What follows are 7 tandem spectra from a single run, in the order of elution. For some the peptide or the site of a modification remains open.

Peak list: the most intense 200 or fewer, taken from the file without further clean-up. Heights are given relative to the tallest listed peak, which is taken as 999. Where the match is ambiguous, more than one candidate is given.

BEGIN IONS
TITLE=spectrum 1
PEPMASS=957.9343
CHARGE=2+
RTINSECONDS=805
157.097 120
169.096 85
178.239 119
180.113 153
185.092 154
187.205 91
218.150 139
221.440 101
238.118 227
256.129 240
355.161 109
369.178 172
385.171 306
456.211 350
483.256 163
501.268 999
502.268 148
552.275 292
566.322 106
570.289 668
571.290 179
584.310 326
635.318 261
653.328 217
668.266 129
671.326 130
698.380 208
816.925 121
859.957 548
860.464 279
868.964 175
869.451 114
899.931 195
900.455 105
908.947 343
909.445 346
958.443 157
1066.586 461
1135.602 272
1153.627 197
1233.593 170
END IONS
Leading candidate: SPAEAKS(ph)PATVKS(ph)PGEAK
ID confidence: 98%
Calculated monoisotopic mass: 1913.8537 Da
Precursor mass error: +0.2 ppm
Cleavages seen: 8 of 17
Explained peaks: 218.150 y2, 501.268 y5, 668.266 y6, 185.092 b2, 256.129 b3, 385.171 b4, 456.211 b5, 584.310 b6, 483.256 y5-H2O, 570.289 y6-H3PO4, 698.380 y7-H3PO4, 1066.586 y11-H3PO4, 1233.593 y12-H3PO4, 238.118 b3-H2O, 653.328 b7-H3PO4, 157.097 a2, 908.947 prec-H3PO4++, 169.096 int PA, 355.161 int PGEA, 369.178 int PAEA, 502.268 y5 iso1, 571.290 y6-H3PO4 iso1, 909.445 prec-H3PO4++ iso1

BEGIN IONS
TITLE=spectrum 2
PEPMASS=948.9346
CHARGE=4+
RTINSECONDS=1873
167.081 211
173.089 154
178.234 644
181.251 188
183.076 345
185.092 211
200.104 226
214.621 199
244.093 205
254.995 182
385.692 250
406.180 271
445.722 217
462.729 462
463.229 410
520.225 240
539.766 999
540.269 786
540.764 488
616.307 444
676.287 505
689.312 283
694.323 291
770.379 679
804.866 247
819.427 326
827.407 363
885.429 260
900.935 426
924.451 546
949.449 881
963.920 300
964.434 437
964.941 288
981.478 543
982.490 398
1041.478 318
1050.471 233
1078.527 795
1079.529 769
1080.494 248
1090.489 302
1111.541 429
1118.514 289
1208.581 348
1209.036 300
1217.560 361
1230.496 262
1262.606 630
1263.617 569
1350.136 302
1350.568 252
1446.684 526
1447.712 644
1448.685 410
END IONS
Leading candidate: RRDSDMAS(ph)HIQQPGGHGNPGPAPSPSPGPGPGPGASER
ID confidence: 40%
Lower-ranked matches: RRDSDMASHIQQPGGHGNPGPAPS(ph)PSPGPGPGPGASER, 25%; RRDS(ph)DMASHIQQPGGHGNPGPAPSPSPGPGPGPGASER, 20%
Too few site-determining ions to place the modification firmly.
Explained peaks (top candidate): 616.307 y6, 770.379 y8, 385.692 y8++, 827.407 y9, 924.451 y10, 462.729 y10++, 981.478 y11, 1078.527 y12, 539.766 y12++, 1262.606 y14, 1446.684 y16, 1208.581 y27++, 214.621 b3++, 964.434 y11-NH3, 167.081 int PS-H2O, 185.092 int PS, 406.180 int HGNP, 463.229 int PGPGPG, 520.225 int PGGHGN, 540.269 y12++ iso1, 1079.529 y12 iso1, 1263.617 y14 iso1

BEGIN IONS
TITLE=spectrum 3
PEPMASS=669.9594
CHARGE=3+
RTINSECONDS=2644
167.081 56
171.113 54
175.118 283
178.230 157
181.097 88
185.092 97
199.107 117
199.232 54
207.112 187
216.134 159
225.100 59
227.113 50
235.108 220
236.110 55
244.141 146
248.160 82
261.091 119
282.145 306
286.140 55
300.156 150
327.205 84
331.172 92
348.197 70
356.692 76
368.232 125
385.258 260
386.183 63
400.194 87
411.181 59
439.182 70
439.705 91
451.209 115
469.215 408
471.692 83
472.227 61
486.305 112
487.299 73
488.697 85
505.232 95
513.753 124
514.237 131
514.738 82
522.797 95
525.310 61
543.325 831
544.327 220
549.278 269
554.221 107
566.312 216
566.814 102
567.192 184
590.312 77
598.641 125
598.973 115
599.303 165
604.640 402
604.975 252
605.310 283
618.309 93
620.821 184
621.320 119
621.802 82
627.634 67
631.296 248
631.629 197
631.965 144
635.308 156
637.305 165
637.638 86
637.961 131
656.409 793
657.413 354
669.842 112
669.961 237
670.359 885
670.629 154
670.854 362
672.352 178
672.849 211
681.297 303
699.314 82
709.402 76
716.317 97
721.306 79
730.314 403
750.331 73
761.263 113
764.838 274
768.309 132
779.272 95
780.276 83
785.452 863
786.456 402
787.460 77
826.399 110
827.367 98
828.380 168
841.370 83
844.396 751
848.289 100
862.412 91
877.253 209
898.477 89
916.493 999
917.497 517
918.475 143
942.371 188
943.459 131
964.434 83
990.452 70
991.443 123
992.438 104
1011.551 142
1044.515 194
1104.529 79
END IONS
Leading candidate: SRSS(ph)S(ph)PDSKMELGTPLR
ID confidence: 80%
Lower-ranked matches: SRS(ph)SS(ph)PDSKMELGTPLR, 15%
Too few site-determining ions to place the modification firmly.
Explained peaks (top candidate): 175.118 y1, 385.258 y3, 486.305 y4, 543.325 y5, 656.409 y6, 785.452 y7, 916.493 y8, 522.797 y9++, 566.312 y10++, 672.352 y12++, 244.141 b2, 331.172 b3, 877.253 b7, 368.232 y3-NH3, 525.310 y5-H2O, 898.477 y8-H2O, 227.113 b2-NH3, 400.194 b4-H3PO4, 567.192 b5-H3PO4, 779.272 b7-H3PO4, 637.305 prec-H3PO4+++, 669.961 prec+++, 282.145 int ELG-H2O, 300.156 int ELG, 544.327 y5 iso1, 566.814 y10++ iso1, 637.638 prec-H3PO4+++ iso1, 657.413 y6 iso1, 672.849 y12++ iso1, 780.276 b7-H3PO4 iso1, 786.456 y7 iso1, 787.460 y7 iso2, 917.497 y8 iso1

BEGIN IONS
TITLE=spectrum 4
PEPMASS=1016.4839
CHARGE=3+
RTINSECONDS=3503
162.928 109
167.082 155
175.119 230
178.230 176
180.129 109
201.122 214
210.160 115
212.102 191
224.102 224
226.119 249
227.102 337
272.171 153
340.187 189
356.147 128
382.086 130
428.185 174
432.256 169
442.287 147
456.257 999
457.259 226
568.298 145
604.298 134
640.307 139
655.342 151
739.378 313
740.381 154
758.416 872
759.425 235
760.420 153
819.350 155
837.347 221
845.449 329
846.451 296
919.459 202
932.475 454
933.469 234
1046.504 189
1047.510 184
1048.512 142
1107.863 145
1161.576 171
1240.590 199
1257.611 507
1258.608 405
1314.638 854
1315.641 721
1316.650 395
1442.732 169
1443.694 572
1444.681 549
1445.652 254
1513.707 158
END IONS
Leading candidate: S(ph)PGSNSKVPEIEVTVEGPNNSSPQTSAVR
ID confidence: 85%
Lower-ranked matches: SPGSNS(ph)KVPEIEVTVEGPNNSSPQTSAVR, 10%; SPGS(ph)NSKVPEIEVTVEGPNNSSPQTSAVR, 5%
Too few site-determining ions to place the modification firmly.
Calculated monoisotopic mass: 3046.4245 Da
Precursor mass error: +1.8 ppm
Cleavages seen: 10 of 28
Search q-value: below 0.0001
Explained peaks (top candidate): 175.119 y1, 432.256 y4, 758.416 y7, 845.449 y8, 932.475 y9, 1046.504 y10, 1257.611 y12, 1314.638 y13, 1443.694 y14, 837.347 b8, 1240.590 y12-NH3, 167.082 b2-H3PO4, 224.102 b3-H3PO4, 640.307 b7-H3PO4, 739.378 b8-H3PO4, 819.350 b8-H2O, 604.298 b12-H3PO4++, 201.122 int VT, 212.102 int PN, 226.119 int PQ, 227.102 int PE, 340.187 int PEI, 568.298 int PEIEV, 740.381 b8-H3PO4 iso1, 759.425 y7 iso1, 846.451 y8 iso1, 1047.510 y10 iso1, 1048.512 y10 iso2, 1258.608 y12 iso1, 1315.641 y13 iso1, 1316.650 y13 iso2

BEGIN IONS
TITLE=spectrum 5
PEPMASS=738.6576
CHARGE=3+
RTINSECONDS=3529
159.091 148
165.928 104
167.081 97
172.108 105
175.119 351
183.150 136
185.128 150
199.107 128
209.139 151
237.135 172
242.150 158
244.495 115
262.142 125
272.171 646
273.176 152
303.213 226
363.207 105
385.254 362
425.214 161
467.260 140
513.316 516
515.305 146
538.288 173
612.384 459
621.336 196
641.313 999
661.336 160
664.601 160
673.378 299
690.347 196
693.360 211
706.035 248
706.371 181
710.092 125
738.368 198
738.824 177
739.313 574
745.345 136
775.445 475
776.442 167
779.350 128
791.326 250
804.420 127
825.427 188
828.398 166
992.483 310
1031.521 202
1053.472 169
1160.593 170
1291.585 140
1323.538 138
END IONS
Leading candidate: HVTSLTGEDS(ph)DGC(cam)YVQLPR
ID confidence: 75%
Lower-ranked matches: HVTSLT(ph)GEDSDGC(cam)YVQLPR, 20%
Too few site-determining ions to place the modification firmly.
Explained peaks (top candidate): 175.119 y1, 272.171 y2, 385.254 y3, 513.316 y4, 612.384 y5, 775.445 y6, 992.483 y8, 237.135 b2, 425.214 b4, 1291.585 y11-H3PO4, 621.336 b6-H2O, 209.139 a2, 242.150 int QL, 273.176 y2 iso1, 776.442 y6 iso1

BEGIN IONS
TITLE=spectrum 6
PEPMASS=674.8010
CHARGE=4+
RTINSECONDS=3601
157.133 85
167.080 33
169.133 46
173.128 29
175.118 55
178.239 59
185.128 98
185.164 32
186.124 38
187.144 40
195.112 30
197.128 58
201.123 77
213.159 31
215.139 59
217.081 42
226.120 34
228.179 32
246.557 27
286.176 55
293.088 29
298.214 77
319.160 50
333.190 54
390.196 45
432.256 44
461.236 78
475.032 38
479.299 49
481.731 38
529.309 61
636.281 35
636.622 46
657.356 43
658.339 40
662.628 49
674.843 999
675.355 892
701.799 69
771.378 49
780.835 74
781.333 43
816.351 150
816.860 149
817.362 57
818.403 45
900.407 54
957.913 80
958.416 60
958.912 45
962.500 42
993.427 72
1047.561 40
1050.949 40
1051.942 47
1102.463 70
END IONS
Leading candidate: LALVTDADS(ph)VASAMHGDSHDRYER
ID confidence: 99%
Calculated monoisotopic mass: 2695.1698 Da
Precursor mass error: +1.9 ppm
Cleavages seen: 8 of 23
Explained peaks: 175.118 y1, 481.731 y7++, 636.281 y10++, 701.799 y11++, 780.835 y13++, 816.351 y14++, 185.128 b2, 298.214 b3, 900.407 y16-H3PO4++, 957.913 y17-H3PO4++, 993.427 y18-H3PO4++, 1050.949 y19-H3PO4++, 157.133 a2, 781.333 y13++ iso1, 958.416 y17-H3PO4++ iso1, 958.912 y17-H3PO4++ iso2

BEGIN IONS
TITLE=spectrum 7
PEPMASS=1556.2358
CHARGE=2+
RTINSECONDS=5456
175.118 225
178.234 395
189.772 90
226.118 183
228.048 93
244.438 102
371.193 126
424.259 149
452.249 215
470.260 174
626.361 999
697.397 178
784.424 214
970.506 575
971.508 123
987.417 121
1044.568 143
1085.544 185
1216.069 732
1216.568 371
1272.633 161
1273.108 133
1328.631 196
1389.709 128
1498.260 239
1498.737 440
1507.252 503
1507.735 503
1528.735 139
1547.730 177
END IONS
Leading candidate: ELAGVLPQVHGS(ph)WESLNEDWSAPPASVR
ID confidence: 85%
Calculated monoisotopic mass: 3110.4499 Da
Precursor mass error: +2.3 ppm
Cleavages seen: 10 of 27
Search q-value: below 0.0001
Explained peaks: 175.118 y1, 626.361 y6, 697.397 y7, 784.424 y8, 970.506 y9, 1085.544 y10, 1328.631 y12, 1528.735 y14, 371.193 b4, 470.260 b5, 1216.069 y22-H3PO4++, 452.249 b5-H2O, 1507.252 prec-H3PO4++, 1547.730 prec-NH3++, 226.118 int PQ, 971.508 y9 iso1, 1216.568 y22-H3PO4++ iso1

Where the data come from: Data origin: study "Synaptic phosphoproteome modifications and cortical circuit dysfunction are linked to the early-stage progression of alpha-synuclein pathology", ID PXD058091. The sample originates from Mus musculus. Mice were injected in the cortex or striatum with mouse alpha-synuclein preformed fibrils (PFFs) or monomeric alpha-synuclein as control to model early synucleinopathy. Phosphoproteomics of sensorimotor cortex homogenates 3 months post-injection compares PFF- versus monomer-injected animals for each injection site. Recorded for this sample: strain: C57; material: sensorimotor cortex homogenate; treatment: alpha-synuclein preformed fibrils; time: 3 months post-injection; extract: phosphopeptide enrichment (PolyMAC). The digesting enzyme was trypsin. Measured on Orbitrap Fusion Lumos (HCD).